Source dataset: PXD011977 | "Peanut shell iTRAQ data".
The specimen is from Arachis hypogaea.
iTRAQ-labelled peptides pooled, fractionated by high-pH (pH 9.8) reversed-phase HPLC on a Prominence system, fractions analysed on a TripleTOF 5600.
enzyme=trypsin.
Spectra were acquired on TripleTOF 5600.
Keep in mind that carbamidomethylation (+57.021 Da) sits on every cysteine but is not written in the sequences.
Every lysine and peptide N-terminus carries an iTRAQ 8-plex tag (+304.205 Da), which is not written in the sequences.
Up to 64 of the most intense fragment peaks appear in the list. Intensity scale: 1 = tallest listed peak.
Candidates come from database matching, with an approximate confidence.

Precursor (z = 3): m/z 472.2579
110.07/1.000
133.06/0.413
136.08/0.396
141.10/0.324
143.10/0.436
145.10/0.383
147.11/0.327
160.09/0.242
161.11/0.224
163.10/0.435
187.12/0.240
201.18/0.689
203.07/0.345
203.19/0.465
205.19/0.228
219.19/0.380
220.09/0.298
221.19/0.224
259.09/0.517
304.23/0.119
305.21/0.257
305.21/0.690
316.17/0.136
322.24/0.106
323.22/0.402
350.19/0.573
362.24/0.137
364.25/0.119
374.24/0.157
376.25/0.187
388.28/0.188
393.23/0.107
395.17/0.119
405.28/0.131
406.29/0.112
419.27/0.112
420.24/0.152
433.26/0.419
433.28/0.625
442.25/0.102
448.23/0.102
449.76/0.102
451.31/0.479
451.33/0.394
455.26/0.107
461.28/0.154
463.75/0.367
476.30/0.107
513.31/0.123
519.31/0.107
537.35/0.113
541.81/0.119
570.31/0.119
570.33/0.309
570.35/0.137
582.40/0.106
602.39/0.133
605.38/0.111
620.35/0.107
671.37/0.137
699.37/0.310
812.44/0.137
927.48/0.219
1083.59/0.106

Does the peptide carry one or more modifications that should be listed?
No, there is none to report.

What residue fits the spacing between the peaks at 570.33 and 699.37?
The observed gap, 129.04, agrees with the residue mass of glutamate (E), 129.04.

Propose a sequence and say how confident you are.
{"QHEINVGISN": 0.99}

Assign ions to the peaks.
- 110.07: H immonium
- 305.21: whole tag
- 350.19: b3++
- 133.06: y1
- 463.75: b5++
- 203.07: y2-NH3
- 699.37: b3
- 570.33: b2
- 220.09: y2
- 671.37: a3
- 405.28: a1

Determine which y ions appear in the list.
y1 and y2.